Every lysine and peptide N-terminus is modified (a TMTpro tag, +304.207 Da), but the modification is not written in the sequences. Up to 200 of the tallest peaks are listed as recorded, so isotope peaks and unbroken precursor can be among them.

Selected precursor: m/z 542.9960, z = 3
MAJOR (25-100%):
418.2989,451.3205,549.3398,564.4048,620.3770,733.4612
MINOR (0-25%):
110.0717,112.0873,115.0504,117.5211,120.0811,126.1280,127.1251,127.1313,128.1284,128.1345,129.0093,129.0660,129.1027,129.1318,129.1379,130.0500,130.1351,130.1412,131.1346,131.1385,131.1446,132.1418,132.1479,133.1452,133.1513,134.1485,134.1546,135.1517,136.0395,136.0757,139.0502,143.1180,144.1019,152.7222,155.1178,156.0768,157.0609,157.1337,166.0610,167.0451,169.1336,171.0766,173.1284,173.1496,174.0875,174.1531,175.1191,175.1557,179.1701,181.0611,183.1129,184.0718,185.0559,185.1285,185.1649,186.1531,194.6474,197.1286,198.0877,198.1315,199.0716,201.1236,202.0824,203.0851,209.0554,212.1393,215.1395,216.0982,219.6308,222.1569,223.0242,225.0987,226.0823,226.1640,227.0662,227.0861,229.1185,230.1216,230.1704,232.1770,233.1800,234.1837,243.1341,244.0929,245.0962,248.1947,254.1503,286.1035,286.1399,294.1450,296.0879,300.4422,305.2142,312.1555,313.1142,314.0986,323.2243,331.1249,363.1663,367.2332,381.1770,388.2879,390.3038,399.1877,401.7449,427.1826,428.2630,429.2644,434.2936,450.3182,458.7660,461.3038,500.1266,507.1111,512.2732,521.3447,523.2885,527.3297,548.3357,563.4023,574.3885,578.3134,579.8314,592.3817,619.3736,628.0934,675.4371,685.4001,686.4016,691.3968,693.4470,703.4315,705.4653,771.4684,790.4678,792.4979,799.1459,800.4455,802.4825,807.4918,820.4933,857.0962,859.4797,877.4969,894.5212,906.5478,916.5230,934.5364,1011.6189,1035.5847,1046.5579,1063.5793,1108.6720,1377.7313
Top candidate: LMALSNEIK
Assignment confidence: 99%
Mods: only the fixed ones
Elemental formula: C60[13C]14H129N13[15N]4O20S
Precursor mass error: -0.6 ppm
Taxon: Homo sapiens
Precursor neutral mass: 1625.966 Da
Interpreted peaks:
451.3205 y1
226.1640 y1++
564.4048 y2
693.4470 y3
807.4918 y4
894.5212 y5
418.2989 b1
549.3398 b2
620.3770 b3
733.4612 b4
820.4933 b5
934.5364 b6
1063.5793 b7
434.2936 y1-NH3
675.4371 y3-H2O
790.4678 y4-NH3
877.4969 y5-NH3
802.4825 b5-H2O
916.5230 b6-H2O
1046.5579 b7-NH3
390.3038 a1
521.3447 a2
592.3817 a3
705.4653 a4
792.4979 a5
906.5478 a6
1035.5847 a7
157.1337 internal AL-CO
173.1284 internal LS-CO
174.0875 internal SN-CO
183.1129 internal LS-H2O
184.0718 internal SN-H2O
185.1285 internal AL
201.1236 internal LS
202.0824 internal SN
203.0851 internal MA
215.1395 internal EI-CO
216.0982 internal NE-CO
226.0823 internal NE-H2O
243.1341 internal EI
244.0929 internal NE
313.1142 internal SNE-H2O
331.1249 internal SNE
305.2142 intact tag
126.1280 tag reporter
127.1251 tag reporter
127.1313 tag reporter
128.1284 tag reporter
128.1345 tag reporter
129.1318 tag reporter
129.1379 tag reporter
130.1351 tag reporter
130.1412 tag reporter
131.1346 tag reporter
131.1385 tag reporter
131.1446 tag reporter
132.1418 tag reporter
132.1479 tag reporter
133.1452 tag reporter
133.1513 tag reporter
134.1485 tag reporter
134.1546 tag reporter
135.1517 tag reporter
227.0861 internal NE-H2O M+1
245.0962 internal NE M+1

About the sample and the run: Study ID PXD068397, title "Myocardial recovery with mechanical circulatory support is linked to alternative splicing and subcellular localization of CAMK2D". The sample under study is from Homo sapiens. enzyme=trypsin. Analysis was carried out on Q Exactive HF-X. Fragment peaks have been charge-reduced to 1+ wherever their charge could be determined.